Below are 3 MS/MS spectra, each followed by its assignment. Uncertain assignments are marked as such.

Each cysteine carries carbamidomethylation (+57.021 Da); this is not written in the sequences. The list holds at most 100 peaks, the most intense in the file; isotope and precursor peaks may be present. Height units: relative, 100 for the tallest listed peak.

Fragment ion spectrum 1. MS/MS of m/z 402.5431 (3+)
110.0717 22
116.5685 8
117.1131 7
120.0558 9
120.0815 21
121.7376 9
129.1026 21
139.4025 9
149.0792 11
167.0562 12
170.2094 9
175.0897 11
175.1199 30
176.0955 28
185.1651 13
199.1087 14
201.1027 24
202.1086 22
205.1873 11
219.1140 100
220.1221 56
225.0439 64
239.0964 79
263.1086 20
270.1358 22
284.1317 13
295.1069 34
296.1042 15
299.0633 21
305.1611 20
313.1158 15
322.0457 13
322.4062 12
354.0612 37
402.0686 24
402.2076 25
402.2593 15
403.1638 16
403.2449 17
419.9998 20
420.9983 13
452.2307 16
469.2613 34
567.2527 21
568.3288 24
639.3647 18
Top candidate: (ac)-GSKDHAVFFR
Probability: 90%
Calculated monoisotopic mass: 1204.5989 Da
Error: +7.1 ppm
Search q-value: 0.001
Ion assignments: y(1) = 175.1199, y(3) = 469.2613, y(4) = 568.3288, y(5) = 639.3647, b(5) = 567.2527, b(5)++ = 284.1317, y(2)-NH3 = 305.1611, y(3)-NH3 = 452.2307, imm(H) = 110.0717, imm(F) = 120.0815

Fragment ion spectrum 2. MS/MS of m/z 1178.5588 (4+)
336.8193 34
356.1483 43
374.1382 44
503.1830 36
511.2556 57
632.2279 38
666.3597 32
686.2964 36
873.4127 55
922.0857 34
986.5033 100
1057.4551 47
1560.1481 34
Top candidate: PEETQTQDQPM(ox)EEEEVETFAFQAEIAQLM(ox)SLIINTFYSNK
Probability: 60%
Ion assignments: y(4) = 511.2556, y(7) = 873.4127, y(8) = 986.5033, b(3) = 356.1483, b(9) = 1057.4551, internal PM(ox)E = 374.1382, internal PM(ox)EE = 503.1830, internal PM(ox)EEE = 632.2279

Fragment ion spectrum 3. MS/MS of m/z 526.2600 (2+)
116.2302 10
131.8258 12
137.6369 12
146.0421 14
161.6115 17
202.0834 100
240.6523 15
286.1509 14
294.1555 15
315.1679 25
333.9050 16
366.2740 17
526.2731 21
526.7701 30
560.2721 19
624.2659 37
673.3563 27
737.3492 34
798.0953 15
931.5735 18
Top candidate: SNILSNEM(ox)K
Probability: 65%
Ion assignments: y(5) = 624.2659, y(6) = 737.3492, b(2) = 202.0834, b(3) = 315.1679, y(6)-CH4SO = 673.3563

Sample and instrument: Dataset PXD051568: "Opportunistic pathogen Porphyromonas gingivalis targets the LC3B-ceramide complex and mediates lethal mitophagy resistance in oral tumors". Species listed for the study: Porphyromonas gingivalis and Homo sapiens. Proteolysis was carried out with trypsin. Peptides were fragmented with HCD and the spectra were recorded on Orbitrap Fusion Lumos.